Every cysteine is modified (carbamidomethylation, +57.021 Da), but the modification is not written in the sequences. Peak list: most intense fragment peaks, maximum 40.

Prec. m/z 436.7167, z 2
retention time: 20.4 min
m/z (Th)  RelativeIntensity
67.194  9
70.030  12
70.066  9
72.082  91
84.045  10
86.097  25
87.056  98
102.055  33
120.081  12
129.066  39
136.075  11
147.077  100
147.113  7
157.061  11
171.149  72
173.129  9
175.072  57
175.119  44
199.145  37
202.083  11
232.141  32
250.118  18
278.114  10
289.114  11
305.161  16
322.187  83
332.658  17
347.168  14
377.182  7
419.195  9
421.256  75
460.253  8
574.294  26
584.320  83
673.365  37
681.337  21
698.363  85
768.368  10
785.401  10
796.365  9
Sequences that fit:
- SSNYVFR | 99%
PTMs: none
Elemental formula: C39H57N11O12
Theoretical neutral mass: 871.4188 Da
Mass error: +0.0 ppm
Matched intensity: 68%
Backbone bonds with an ion: 6 of 6
Observed mass: 871.419 Da
What each peak is:
  175.119 y1
  322.187 y2
  421.256 y3
  584.320 y4
  698.363 y5
  785.401 y6
  175.072 b2
  289.114 b3
  305.161 y2-NH3
  681.337 y5-NH3
  768.368 y6-NH3
  157.061 b2-H2O
  147.077 a2
  202.083 int. SN
  250.118 int. NY-CO
  278.114 int. NY
  377.182 int. NYV
  72.082 immonium V
  87.056 immonium N
  120.081 immonium F
  136.075 immonium Y

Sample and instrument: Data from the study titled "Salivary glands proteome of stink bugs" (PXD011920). Protease used: trypsin. Mass spectrometer used: Q Exactive Plus.